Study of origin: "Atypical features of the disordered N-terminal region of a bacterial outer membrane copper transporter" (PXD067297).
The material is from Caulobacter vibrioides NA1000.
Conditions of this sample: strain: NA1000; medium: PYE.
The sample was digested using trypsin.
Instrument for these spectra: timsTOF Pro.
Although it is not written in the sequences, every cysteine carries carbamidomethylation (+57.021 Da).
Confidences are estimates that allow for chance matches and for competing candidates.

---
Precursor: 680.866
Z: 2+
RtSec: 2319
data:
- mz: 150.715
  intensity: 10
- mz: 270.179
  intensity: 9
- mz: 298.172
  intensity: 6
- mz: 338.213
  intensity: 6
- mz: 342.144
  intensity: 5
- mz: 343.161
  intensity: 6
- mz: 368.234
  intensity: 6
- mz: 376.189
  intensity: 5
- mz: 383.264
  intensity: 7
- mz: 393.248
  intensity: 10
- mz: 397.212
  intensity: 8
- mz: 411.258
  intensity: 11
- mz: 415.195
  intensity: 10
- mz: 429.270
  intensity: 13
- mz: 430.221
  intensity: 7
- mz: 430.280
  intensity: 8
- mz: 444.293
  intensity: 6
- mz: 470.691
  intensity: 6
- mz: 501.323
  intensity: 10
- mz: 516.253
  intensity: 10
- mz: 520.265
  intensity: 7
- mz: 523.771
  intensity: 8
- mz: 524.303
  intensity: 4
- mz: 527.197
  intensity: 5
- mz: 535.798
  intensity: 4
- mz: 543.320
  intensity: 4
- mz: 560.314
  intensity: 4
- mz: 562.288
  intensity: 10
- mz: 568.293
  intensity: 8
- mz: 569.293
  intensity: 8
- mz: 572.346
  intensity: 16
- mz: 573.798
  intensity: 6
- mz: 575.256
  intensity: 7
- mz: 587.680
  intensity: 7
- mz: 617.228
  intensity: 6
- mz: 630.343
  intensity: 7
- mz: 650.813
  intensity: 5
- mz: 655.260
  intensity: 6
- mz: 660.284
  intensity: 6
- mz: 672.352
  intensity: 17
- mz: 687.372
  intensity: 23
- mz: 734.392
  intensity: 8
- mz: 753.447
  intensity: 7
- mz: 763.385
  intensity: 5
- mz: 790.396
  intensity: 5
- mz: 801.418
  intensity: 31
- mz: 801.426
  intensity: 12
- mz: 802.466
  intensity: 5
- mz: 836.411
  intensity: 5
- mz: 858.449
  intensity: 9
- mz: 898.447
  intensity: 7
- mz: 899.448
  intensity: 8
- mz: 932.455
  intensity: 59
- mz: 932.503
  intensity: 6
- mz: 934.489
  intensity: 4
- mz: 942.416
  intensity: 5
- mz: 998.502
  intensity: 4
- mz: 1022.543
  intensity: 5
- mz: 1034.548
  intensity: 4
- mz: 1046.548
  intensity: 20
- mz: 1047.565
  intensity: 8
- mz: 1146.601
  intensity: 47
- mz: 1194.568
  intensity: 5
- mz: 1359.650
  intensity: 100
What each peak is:
270.179	int. GVL
298.172	b3-18
343.161	int. DAGV
411.258	b4-18
429.270	b4
444.293	y4
501.323	y5
560.314	b5
572.346	y6
573.798	y11^2
630.343	y12^2
672.352	prec-17^2
687.372	y7
801.418	y8
932.455	y9
998.502	b10-18
1146.601	y11
Best hit: TLTLMNDAGVLGR
Assignment confidence: 0.99
Runners-up: nothing close
Modifications: none | Intensity explained: 40% | Organism: Caulobacter vibrioides | Precursor neutral mass: 1359.717 Da | Stretches of unproven order: T3-L4, V10-R13